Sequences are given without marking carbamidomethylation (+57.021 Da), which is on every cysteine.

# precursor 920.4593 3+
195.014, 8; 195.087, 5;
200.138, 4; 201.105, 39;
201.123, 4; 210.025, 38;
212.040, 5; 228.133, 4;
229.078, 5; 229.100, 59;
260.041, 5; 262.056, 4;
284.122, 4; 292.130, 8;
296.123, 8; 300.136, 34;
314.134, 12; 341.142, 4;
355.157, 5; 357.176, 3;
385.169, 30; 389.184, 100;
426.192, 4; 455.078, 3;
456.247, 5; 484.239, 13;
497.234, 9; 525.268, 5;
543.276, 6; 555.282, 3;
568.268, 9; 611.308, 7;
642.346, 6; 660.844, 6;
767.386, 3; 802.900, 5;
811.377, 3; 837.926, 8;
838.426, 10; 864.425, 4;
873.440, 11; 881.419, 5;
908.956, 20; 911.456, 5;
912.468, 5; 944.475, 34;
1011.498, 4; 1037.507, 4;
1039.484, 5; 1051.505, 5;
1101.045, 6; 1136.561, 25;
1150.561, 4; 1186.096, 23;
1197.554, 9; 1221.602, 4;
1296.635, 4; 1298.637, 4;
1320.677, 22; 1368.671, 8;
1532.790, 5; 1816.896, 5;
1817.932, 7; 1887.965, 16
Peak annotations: y3 at 292.130, y4 at 389.184, b2 at 200.138, b10 at 1221.602, b10++ at 611.308, b11 at 1320.677, b11++ at 660.844, b13 at 1532.790, b15++ at 837.926, b16++ at 873.440, b17 at 1816.896, b17++ at 908.956, b18 at 1887.965, b18++ at 944.475, b21++ at 1101.045, b22++ at 1136.561, b23++ at 1186.096, b16-H2O++ at 864.425, int HG at 195.087, int PM-CO at 201.105, int PM at 229.100, int PDA at 284.122, int PSE-H2O at 296.123, int PMA at 300.136, int PSE at 314.134, int PDAA at 355.157, int APSE at 385.169, int PSEAV at 484.239, int PDAAAA at 497.234, b15++ isotope at 838.426
Rank 1: KAVEIHHGWYVPDAAAAAPSEAVPMAA
Confidence in the match: 90%
Other possibilities: nothing close
Formula: C125H187N33O36S; Calculated monoisotopic mass: 2758.3537 Da; Mass error: +0.9 ppm; Share of listed intensity explained: 73%; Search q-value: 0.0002; Order not fixed by the main ion series: K1-A2, V3-Y10, P12-D13, P19-E21, M25-A27

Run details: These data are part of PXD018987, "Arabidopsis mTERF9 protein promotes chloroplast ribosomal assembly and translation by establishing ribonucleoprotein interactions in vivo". The sample analysed here came from Arabidopsis thaliana. The digestion used trypsin. Data were collected on Q Exactive.